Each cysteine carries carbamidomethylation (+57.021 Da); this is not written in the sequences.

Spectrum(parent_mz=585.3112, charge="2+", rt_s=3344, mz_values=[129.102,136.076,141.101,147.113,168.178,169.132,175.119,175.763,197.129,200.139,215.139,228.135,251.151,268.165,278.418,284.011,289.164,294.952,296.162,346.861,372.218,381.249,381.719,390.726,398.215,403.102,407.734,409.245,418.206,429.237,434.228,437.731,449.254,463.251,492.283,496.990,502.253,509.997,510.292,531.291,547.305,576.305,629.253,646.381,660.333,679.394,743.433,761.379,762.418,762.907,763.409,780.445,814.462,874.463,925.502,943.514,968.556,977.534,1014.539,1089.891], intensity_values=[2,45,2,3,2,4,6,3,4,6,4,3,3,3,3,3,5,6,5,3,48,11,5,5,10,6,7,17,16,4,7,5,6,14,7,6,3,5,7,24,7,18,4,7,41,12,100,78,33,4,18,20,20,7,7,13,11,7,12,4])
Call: (pyro)-QALLTELENR
Chance of being right: 0.99
Precursor error: -0.8 ppm
Explained intensity: 33%
Protein: Protein salvador homolog 1 (SAV1, Q9H4B6)
Measured neutral mass: 1168.608 Da
Fragment annotation: 761.38 = y6; 660.33 = y5; 531.29 = y4; 576.31 = p-H2O 2+; 409.25 = b4; 418.21 = y3; 381.25 = a4; 874.46 = y7; 492.28 = b5-H2O; 510.29 = b5; 175.12 = y1; 296.16 = b3; 437.73 = y7 2+; 289.16 = y2; 268.17 = a3

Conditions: The biological source of the sample is Homo sapiens. Enzyme: trypsin. Fragmentation mode: HCD.